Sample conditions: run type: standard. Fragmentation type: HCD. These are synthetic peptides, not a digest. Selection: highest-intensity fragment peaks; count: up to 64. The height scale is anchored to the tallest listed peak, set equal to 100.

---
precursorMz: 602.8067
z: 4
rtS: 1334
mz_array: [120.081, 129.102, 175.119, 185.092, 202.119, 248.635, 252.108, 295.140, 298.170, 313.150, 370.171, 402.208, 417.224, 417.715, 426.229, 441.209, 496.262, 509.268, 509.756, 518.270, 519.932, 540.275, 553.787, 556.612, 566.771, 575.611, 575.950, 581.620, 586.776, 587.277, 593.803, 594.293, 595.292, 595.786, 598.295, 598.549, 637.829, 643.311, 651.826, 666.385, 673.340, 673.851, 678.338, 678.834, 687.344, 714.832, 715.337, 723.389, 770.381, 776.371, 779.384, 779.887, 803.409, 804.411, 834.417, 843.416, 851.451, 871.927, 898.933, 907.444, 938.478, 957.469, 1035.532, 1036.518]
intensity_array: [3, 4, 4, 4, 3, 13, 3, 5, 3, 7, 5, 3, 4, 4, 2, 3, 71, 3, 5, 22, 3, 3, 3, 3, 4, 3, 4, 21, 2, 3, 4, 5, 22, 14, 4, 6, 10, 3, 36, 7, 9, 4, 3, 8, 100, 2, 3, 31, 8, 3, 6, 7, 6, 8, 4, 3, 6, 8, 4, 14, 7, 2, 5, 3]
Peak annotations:
175.119  y1 +R
496.262  y4 +PSH
248.635  y4++
298.170  y5++ +V
723.389  y7 +GA
851.451  y8 +Q
426.229  y8++
938.478  y9 +S
1035.532  y10 +P
518.270  y10++
553.787  y11++ +A
252.108  b2 +NH
566.771  b11++
651.826  b13++ +GL
687.344  b14++ +A
779.384  b16++ +PS
519.932  b16+++
843.416  b17++ +Q
871.927  b18++ +G
581.620  b18+++
907.444  b19++ +A
834.417  y8-NH3
417.224  y8-H2O++
417.715  y8-NH3++
509.268  y10-H2O++
509.756  y10-NH3++
586.776  b12-NH3++
643.311  b13-NH3++
678.338  b14-H2O++
678.834  b14-NH3++
770.381  b16-H2O++
898.933  b19-NH3++
598.549  parent-NH3++++
803.409  parent+++
185.092  PS internal
295.140  PSQ-H2O internal
313.150  PSQ internal
370.171  PSQG internal
441.209  PSQGA internal
540.275  PSQGAV internal
120.081  imm. F
587.277  b12-NH3++ isotope
779.887  b16++ isotope
Hits:
* NHGRAHGPTGFGLAPSQGAVPSHR	near certain, 99%
Calculated mass: 2407.2006 Da; Cleavages seen: 11 of 23